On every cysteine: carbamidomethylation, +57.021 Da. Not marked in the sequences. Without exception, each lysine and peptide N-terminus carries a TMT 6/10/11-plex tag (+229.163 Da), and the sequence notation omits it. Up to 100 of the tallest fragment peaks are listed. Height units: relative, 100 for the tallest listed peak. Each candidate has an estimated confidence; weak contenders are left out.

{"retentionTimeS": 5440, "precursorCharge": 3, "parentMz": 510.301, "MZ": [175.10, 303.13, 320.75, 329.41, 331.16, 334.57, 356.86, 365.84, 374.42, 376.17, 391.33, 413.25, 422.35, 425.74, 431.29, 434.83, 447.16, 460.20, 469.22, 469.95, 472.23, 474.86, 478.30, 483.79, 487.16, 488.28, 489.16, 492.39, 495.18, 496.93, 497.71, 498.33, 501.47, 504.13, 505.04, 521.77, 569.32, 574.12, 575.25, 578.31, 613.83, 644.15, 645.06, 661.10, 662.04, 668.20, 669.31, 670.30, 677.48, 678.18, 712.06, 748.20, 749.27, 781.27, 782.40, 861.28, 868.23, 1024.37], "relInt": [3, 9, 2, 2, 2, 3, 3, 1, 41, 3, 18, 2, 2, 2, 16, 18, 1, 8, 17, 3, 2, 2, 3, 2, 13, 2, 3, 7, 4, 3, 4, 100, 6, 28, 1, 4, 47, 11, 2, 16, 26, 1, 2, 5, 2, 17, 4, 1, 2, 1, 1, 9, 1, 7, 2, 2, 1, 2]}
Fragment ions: 175.10: y1 | 303.13: y2 | 487.16: y4 | 574.12: y5 | 661.10: y6 | 748.20: y7 | 374.42: y7++ | 861.28: y8 | 431.29: y8++ | 668.20: b4 | 781.27: b5 | 391.33: b5++ | 434.83: b6++ | 478.30: b7++ | 521.77: b8++ | 578.31: b9++ | 613.83: b10++ | 425.74: b6-H2O++ | 469.22: b7-H2O++ or y4-H2O | 569.32: b3 or b9-H2O++ | 504.13: parent-H2O+++ | 488.28: y4 13C | 575.25: y5 13C | 662.04: y6 13C | 669.31: b4 13C | 749.27: y7 13C | 782.40: b5 13C
Match: LEPVLSSSLAQR
How sure: 99%
Formula: C64[13C]4H118N17[15N]O21; Cleavages seen: 8 of 11; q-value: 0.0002; Observed mass: 1527.881 Da; Order taken from the database: L1-V4

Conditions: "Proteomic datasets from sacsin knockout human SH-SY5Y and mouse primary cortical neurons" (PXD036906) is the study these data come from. The sample was sourced from Mus musculus. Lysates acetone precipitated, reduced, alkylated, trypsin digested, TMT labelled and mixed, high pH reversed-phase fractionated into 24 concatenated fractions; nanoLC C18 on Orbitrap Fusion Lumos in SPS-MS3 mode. Proteins were cut into peptides with trypsin. Fragmentation was carried out by CID. MS2 resolution: low (0.5 m/z tolerance).